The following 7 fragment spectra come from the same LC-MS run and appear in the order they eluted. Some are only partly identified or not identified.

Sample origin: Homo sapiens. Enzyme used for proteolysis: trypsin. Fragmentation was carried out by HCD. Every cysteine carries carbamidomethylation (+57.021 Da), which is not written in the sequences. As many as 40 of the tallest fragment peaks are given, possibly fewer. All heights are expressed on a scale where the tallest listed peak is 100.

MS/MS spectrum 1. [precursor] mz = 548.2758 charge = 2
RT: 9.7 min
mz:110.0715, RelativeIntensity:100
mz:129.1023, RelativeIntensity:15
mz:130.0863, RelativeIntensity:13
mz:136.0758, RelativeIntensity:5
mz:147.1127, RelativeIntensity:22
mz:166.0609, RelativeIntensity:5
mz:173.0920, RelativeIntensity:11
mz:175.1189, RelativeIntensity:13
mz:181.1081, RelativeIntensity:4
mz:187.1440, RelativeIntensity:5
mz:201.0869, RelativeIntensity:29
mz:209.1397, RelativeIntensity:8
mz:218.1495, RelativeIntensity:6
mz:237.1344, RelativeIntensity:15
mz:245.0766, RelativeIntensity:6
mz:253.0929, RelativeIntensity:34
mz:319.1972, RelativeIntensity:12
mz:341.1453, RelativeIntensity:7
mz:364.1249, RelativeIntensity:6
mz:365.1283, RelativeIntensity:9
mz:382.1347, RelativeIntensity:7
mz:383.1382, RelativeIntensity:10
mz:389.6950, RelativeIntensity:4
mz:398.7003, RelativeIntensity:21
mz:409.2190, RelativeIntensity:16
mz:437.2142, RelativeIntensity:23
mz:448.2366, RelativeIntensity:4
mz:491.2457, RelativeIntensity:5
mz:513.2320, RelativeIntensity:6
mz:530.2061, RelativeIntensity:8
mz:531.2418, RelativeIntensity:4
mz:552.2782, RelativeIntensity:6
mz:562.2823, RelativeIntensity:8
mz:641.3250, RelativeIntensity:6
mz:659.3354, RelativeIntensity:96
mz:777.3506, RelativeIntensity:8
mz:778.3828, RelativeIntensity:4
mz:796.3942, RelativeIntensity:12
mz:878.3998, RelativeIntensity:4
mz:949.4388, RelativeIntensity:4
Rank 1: AEVHPAGDTAK
Probability: 99%
Alternatives: -
Marked peaks:
110.0715,H immonium
129.1023,y1-H2O
130.0863,y1-NH3
147.1127,y1
173.0920,a2
201.0869,b2
209.1397,internal-VH-CO
218.1495,y2
237.1344,internal-VH
319.1972,y3
341.1453,internal-PAGD
389.6950,y8-H2O++
398.7003,y8++
409.2190,a4
437.2142,b4
448.2366,y9++
491.2457,y5
513.2320,internal-PAGDTA
562.2823,y6
641.3250,y7-H2O
659.3354,y7
777.3506,b8
778.3828,y8-H2O
796.3942,y8
878.3998,b9
949.4388,b10

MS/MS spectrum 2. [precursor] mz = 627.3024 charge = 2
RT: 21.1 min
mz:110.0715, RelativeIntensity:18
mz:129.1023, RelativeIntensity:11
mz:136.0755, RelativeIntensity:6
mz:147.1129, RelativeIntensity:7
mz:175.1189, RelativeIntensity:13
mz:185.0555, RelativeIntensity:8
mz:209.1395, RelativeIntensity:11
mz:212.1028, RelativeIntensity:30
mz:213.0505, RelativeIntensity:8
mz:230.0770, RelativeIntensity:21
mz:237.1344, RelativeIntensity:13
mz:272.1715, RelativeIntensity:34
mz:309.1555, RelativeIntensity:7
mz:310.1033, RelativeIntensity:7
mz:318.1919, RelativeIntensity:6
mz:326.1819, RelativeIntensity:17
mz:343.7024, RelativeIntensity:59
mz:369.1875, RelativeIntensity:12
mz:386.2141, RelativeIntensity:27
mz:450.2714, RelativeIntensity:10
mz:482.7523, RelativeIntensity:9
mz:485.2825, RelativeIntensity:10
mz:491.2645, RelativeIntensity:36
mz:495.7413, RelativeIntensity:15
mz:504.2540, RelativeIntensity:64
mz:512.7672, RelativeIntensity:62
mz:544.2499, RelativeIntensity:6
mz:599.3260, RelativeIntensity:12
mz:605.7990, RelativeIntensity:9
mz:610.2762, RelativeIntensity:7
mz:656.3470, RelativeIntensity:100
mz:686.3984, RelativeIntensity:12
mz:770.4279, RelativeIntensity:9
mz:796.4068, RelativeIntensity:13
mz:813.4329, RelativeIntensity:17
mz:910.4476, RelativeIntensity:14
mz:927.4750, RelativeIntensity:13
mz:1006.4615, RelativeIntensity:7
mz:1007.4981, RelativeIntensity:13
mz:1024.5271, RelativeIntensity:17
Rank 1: DNPNR(+0.98)GNVNPR
Probability: 99%
Alternatives: -
Marked peaks:
175.1189,y1
212.1028,internal-NP
213.0505,b2-NH3
230.0770,b2
272.1715,y2
310.1033,b3-NH3
369.1875,y3-NH3
386.2141,y3
485.2825,y4
504.2540,y9-NH3++
512.7672,y9++
599.3260,y5
656.3470,y6
796.4068,y7-NH3
813.4329,y7
910.4476,y8-NH3
927.4750,y8
1007.4981,y9-NH3
1024.5271,y9

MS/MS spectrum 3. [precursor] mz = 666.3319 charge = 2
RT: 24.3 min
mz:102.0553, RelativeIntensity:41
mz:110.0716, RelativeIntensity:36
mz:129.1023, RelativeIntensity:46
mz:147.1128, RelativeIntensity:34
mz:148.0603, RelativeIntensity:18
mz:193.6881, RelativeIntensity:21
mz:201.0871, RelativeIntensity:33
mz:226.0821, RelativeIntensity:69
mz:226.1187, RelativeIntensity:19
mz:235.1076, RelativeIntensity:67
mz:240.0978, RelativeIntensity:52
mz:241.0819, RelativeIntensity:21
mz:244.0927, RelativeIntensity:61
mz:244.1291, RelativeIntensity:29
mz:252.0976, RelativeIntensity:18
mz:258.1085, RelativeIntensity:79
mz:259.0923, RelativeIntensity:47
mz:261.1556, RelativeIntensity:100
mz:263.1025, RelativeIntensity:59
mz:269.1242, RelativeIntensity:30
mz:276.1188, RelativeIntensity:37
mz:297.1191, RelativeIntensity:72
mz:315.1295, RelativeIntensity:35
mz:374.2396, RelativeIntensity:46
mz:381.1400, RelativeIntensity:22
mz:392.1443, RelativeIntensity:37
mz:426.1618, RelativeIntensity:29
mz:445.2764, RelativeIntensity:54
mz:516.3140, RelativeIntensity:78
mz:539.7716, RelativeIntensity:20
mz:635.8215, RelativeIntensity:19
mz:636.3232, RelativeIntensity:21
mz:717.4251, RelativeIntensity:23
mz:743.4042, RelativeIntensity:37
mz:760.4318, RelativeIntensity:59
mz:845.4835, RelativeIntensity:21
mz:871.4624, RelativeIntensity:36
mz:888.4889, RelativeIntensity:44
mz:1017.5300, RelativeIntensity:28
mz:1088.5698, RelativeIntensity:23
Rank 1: ENAEQSR(+0.98)AAINK
Probability: 99%
Alternatives: -
Marked peaks:
102.0553,a1
129.1023,y1-H2O
147.1128,y1
201.0871,internal-AE
226.0821,b2-H2O
240.0978,internal-EQ-H2O
244.0927,b2
244.1291,y2-NH3
258.1085,internal-EQ
261.1556,y2
297.1191,b3-H2O
315.1295,b3
374.2396,y3
426.1618,b4-H2O
445.2764,y4
516.3140,y5
743.4042,y7-NH3
760.4318,y7
871.4624,y8-NH3
888.4889,y8
1017.5300,y9
1088.5698,y10

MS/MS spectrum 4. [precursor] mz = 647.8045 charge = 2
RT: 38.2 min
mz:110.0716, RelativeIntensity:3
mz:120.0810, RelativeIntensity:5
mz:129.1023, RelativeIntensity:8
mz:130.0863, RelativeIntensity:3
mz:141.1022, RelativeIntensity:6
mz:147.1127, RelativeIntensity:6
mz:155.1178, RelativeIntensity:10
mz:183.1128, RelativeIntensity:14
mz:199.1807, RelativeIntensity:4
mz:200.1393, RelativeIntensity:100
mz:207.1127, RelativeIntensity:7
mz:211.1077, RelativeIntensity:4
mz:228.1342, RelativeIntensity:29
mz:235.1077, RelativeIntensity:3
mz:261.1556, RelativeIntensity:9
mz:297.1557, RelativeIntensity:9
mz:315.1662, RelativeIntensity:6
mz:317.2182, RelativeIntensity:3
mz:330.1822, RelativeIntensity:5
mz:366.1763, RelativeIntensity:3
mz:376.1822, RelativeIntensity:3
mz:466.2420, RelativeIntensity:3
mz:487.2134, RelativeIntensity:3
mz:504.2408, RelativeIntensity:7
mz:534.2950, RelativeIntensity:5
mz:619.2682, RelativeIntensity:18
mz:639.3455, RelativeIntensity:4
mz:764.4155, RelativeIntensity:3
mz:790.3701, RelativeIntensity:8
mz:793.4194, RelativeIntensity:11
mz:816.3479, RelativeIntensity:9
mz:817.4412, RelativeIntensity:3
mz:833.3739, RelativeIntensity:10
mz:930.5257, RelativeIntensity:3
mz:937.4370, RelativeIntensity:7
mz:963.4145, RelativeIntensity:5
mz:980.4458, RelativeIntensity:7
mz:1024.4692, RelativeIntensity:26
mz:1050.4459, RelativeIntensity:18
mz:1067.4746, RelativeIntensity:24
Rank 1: NISFGRDQ(+0.98)DNK
Probability: 70%
Alternatives: NISFGR(+0.98)DQDNK (confidence 30%)
Marked peaks, taking the likeliest candidate:
120.0810,F immonium
129.1023,y1-H2O
130.0863,y1-NH3
147.1127,y1
200.1393,a2
207.1127,internal-SF-CO
211.1077,b2-NH3
228.1342,b2
235.1077,internal-SF
261.1556,y2
297.1557,b3-H2O
315.1662,b3
376.1822,y3
487.2134,y4-H2O
816.3479,y7-NH3
833.3739,y7
963.4145,y8-NH3
980.4458,y8
1050.4459,y9-NH3
1067.4746,y9

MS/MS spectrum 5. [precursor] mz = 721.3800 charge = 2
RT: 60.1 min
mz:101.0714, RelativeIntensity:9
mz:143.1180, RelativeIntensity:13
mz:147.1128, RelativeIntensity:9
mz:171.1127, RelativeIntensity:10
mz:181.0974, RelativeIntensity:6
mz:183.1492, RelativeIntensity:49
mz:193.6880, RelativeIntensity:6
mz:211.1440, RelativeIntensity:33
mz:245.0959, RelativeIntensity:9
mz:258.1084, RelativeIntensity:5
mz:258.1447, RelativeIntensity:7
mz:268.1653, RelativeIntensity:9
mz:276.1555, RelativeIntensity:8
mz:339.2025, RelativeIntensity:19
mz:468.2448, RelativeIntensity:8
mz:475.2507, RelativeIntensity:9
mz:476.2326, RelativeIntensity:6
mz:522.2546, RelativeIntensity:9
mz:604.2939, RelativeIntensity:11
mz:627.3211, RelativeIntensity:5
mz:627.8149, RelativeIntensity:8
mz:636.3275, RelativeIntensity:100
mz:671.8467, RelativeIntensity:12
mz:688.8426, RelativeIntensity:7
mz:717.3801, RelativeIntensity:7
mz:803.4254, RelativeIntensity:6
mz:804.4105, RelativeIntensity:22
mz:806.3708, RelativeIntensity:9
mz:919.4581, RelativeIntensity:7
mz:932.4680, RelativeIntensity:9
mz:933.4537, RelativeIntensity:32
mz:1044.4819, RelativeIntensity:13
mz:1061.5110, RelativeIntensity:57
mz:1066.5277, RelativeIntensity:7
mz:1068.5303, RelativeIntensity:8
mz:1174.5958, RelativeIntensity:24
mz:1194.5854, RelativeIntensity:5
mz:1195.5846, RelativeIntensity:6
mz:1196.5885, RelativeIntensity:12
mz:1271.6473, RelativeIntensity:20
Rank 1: VAPLQESIQ(+0.98)AQEK
Probability: 65%
Alternatives: VAPLQESIQAQ(+0.98)EK (confidence 35%)
Marked peaks, taking the likeliest candidate:
101.0714,Q immonium
143.1180,a2
147.1128,y1
171.1127,b2
183.1492,internal-PL-CO
211.1440,internal-PL
258.1084,internal-QE
258.1447,y2-H2O
268.1653,b3
276.1555,y2
339.2025,internal-PLQ
468.2448,internal-PLQE
475.2507,y4
522.2546,y9-H2O++
604.2939,y5
627.3211,y11-H2O++
627.8149,y11-NH3++
636.3275,y11++
671.8467,y12++
717.3801,y6
804.4105,y7
933.4537,y8
1044.4819,y9-NH3
1061.5110,y9
1174.5958,y10
1271.6473,y11

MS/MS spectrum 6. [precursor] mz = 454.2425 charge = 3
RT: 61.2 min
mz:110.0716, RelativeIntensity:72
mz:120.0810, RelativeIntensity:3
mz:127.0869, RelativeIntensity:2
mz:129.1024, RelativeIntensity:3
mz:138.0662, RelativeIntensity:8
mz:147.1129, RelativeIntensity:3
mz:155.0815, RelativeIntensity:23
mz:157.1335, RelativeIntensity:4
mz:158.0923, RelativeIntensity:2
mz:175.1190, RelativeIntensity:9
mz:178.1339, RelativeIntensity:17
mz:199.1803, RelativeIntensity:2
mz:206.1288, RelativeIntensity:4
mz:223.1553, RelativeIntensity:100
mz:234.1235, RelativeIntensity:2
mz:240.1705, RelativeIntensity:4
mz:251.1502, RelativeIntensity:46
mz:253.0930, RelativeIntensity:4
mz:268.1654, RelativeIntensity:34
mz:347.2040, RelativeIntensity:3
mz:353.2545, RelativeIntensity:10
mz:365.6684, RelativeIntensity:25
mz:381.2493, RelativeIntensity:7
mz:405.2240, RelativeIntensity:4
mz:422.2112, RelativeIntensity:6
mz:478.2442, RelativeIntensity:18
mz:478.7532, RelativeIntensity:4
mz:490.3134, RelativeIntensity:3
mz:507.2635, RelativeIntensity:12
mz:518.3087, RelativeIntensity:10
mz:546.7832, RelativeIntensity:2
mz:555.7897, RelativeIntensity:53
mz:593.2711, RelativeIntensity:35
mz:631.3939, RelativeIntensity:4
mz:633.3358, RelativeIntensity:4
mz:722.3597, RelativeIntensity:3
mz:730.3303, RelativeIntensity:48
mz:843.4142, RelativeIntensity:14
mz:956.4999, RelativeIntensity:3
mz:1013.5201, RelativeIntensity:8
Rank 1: HIPGLIHN(+0.98)MTAR
Probability: 99%
Alternatives: -
Marked peaks:
110.0716,H immonium
127.0869,internal-PG-CO
155.0815,internal-PG
158.0923,y1-NH3
175.1190,y1
223.1553,a2
251.1502,b2
253.0930,internal-HN(+0.98)
268.1654,internal-IPG
347.2040,y3
365.6684,y6++
381.2493,internal-IPGL
405.2240,b4
422.2112,y7++
478.2442,y4
478.7532,y8++
490.3134,a5
507.2635,y9++
518.3087,b5
546.7832,y10-H2O++
555.7897,y10++
593.2711,y5
631.3939,b6
633.3358,internal-PGLIHN(+0.98)
730.3303,y6
843.4142,y7
956.4999,y8
1013.5201,y9

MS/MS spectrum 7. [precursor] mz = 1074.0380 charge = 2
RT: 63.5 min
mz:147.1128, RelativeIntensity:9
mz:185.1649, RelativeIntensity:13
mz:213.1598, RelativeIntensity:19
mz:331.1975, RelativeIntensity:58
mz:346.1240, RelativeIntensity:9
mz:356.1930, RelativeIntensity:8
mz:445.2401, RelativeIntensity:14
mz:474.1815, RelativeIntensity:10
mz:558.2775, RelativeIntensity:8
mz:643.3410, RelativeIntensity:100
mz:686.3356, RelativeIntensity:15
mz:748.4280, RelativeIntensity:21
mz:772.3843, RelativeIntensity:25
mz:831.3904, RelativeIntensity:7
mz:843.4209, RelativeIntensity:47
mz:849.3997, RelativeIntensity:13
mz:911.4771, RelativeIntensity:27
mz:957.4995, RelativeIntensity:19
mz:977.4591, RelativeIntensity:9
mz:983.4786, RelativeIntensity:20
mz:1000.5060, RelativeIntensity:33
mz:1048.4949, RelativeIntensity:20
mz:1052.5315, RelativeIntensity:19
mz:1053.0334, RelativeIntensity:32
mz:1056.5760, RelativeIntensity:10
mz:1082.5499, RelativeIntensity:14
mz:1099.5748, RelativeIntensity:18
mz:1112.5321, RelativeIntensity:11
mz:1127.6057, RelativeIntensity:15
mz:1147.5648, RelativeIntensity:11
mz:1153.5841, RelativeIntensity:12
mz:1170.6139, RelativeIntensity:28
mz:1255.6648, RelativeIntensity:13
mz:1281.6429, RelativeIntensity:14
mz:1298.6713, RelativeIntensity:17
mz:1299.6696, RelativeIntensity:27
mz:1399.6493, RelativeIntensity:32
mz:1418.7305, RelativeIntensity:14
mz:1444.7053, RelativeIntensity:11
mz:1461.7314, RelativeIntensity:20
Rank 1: VLTDEQYQAVR(+0.98)AEPTNPSK
Probability: 99%
Alternatives: -
Marked peaks:
147.1128,y1
185.1649,a2
213.1598,b2
331.1975,y3
346.1240,internal-TDE
445.2401,y4
474.1815,internal-TDEQ
558.2775,b5
643.3410,y6
686.3356,b6
772.3843,y7
831.3904,b7-H2O
843.4209,y8
849.3997,b7
977.4591,b8
983.4786,y9-NH3
1000.5060,y9
1048.4949,b9
1082.5499,y10-NH3
1099.5748,y10
1147.5648,b10
1153.5841,y11-NH3
1170.6139,y11
1281.6429,y12-NH3
1298.6713,y12
1299.6696,y12 isotope
1444.7053,y13-NH3
1461.7314,y13